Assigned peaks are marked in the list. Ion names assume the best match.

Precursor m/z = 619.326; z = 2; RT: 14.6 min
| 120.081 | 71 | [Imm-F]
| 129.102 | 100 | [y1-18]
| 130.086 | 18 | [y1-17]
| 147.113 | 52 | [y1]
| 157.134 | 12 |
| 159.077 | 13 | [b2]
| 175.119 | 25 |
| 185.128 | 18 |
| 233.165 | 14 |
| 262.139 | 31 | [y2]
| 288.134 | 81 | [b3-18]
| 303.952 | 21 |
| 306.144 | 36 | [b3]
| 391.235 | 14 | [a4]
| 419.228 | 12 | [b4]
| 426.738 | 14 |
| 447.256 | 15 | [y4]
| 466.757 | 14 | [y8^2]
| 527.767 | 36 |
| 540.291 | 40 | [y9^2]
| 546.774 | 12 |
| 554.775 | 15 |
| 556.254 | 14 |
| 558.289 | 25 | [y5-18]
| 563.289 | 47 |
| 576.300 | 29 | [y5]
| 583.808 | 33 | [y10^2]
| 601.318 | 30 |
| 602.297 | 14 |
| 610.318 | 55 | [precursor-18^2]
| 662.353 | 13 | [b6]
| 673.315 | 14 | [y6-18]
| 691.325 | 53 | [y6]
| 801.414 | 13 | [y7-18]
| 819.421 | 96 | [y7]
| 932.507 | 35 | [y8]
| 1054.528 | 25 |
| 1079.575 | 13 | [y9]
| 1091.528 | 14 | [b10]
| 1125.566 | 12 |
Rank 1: ASFIKDEGKDK, secure
Theoretical neutral mass: 1236.6350 Da
Intensity explained: 74%
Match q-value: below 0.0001
Organism: Homo sapiens
Precursor neutral mass: 1236.637 Da
Order not shown by the fragments: G8-K9

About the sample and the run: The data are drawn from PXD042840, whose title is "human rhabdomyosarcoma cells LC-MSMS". The sample was taken from Homo sapiens. Recorded for this sample: strain: RD cell line; EV-A71 strain H; material: cells; medium: DMEM with 2% FBS; treatment: EV-A71 infection + vehicle (PBS); dose: MOI 0.01; time: 24 h. Enzyme: trypsin. Setup: Q Exactive HF, HCD.